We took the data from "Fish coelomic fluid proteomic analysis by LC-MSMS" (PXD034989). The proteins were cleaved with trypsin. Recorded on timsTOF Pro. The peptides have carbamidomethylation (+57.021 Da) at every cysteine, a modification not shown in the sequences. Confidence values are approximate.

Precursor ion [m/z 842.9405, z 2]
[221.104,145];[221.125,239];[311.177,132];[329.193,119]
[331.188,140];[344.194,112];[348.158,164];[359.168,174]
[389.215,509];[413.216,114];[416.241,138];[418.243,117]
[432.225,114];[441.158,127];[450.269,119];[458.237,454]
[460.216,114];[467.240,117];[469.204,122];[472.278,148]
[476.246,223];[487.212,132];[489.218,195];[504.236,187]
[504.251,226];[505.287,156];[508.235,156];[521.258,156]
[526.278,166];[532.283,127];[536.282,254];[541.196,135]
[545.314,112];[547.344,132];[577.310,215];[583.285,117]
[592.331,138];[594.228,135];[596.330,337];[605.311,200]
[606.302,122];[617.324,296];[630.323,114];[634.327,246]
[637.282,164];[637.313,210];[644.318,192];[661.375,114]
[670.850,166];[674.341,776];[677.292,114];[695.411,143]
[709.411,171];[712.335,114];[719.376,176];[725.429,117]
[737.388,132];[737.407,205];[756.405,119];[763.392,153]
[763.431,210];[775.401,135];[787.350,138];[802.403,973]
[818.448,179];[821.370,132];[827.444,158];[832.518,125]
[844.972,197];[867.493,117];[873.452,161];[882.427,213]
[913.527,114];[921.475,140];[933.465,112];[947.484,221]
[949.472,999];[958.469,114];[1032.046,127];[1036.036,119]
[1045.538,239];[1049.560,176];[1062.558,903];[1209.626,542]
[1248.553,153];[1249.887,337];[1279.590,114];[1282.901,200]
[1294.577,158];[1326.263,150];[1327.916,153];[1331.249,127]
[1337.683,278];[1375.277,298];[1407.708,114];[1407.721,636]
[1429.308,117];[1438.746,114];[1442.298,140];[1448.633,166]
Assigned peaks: 389.22 = y3 +NQK, 504.24 = y4 +D, 617.32 = y5 +L, 674.34 = y6 +G, 802.40 = y7 +Q, 949.47 = y8 +F, 1062.56 = y9 +I, 1209.63 = y10 +F, 605.31 = y10²⁺, 1337.68 = y12 +GA, 476.25 = b5, 487.21 = y4-NH3, 1045.54 = y9-NH3, 458.24 = b5-H2O, 221.13 = a2, 536.28 = internal FIFQ
ID: FTVGAFIFQGLDNQK 0.99
Modifications: none | Formula: C79H117N19O22 | Monoisotopic mass: 1683.8621 Da | Mass error: +2.6 ppm | Intensity explained: 35% | Bond coverage: 9 of 14 | Observed mass: 1683.866 Da